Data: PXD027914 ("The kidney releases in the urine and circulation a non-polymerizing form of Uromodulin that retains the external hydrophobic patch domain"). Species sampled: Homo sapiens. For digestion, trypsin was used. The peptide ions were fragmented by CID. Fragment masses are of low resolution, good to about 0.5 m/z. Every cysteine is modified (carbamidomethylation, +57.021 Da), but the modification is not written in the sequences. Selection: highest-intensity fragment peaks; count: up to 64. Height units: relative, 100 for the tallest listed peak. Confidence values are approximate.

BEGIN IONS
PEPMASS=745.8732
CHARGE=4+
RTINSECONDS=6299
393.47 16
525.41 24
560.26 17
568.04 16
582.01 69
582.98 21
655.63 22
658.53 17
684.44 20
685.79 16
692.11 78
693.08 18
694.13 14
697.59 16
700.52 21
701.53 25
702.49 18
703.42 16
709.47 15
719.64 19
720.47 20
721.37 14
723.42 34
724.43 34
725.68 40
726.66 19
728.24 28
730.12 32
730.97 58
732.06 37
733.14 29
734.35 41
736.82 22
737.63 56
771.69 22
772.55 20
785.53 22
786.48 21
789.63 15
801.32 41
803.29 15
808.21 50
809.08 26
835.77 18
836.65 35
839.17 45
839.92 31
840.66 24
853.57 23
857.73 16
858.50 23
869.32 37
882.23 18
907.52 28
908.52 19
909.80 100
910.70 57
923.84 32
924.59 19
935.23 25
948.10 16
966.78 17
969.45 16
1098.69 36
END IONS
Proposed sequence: no reliable match
Neutral mass: 2979.464 Da